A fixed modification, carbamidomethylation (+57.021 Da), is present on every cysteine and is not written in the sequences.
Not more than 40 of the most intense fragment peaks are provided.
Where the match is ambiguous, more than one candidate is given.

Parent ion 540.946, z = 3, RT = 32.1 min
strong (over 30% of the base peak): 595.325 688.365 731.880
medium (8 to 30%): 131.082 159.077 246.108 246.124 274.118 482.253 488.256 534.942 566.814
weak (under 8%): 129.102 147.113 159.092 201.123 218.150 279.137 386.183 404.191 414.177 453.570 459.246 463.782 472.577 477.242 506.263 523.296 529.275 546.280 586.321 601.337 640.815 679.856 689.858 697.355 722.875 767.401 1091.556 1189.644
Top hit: SASWGSTDQLKEIAK - 99%
Elemental formula: C70H113N19O25
Explained intensity: 87%
Backbone bonds with an ion: 8 of 14
Observed mass: 1619.816 Da
Residues whose order the peaks leave open: T7-I13
Ion assignments: 595.325 y11++, 731.880 y13++, 688.365 y12++, 159.077 b2, 534.942 p-H2O+++, 131.082 a2, 488.256 y13+++, 274.118 internal SW, 566.814 y10++, 246.108 b3, 246.124 internal SW-CO, 159.092 imm(W), 414.177 b4-H2O, 722.875 y13-H2O++, 201.123 y2-NH3, 767.401 y14++, 459.246 y12+++, 586.321 y11-H2O++, 147.113 y1, 523.296 y9++, 129.102 y1-H2O, 679.856 y12-NH3++, 218.150 y2, 1189.644 y11

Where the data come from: Recorded for this sample: run type: standard. Dissociation method: HCD. The sample consists of synthetic peptides.